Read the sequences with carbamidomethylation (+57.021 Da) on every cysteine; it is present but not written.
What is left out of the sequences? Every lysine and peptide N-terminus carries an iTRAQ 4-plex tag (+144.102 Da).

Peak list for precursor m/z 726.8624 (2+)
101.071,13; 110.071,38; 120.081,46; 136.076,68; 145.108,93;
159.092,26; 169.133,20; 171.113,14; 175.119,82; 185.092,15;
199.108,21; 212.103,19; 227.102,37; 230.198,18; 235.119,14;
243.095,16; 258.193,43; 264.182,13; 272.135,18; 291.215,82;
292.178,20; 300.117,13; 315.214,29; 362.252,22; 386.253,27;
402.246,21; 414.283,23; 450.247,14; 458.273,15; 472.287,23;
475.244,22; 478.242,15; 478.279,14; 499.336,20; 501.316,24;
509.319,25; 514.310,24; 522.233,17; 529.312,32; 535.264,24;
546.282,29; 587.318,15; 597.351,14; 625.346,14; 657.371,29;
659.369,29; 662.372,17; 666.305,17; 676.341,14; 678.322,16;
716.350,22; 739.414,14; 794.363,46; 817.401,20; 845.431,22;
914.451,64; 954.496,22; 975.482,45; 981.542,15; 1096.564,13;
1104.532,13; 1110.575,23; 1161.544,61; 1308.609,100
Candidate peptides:
1. FGEGMQLAWNR | 99%
Theoretical neutral mass: 1451.7102 Da | Bond coverage: 9 of 10 | Protein match: Desmoplakin (Dsp, E9Q557) | Observed mass: 1451.710 Da
Ions assigned:
- y1, 175.119
- y3, 475.244
- y4, 546.282
- y5, 659.369
- y8, 975.482
- y9, 1104.532
- y10, 1161.544
- b1, 292.178
- b3, 478.242
- b4, 535.264
- b5, 666.305
- b6, 794.363
- y2-NH3, 272.135
- a1, 264.182
- a3, 450.247
- immonium Q, 101.071
- immonium F, 120.081
- immonium W, 159.092
- whole tag, 145.108

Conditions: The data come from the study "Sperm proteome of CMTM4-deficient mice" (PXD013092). The sample was sourced from Mus musculus. Conditions of this sample: material: sperm; itraq mix: Cmtm4 knockout and wild type. The proteins underwent trypsin digestion. Measured on Q Exactive.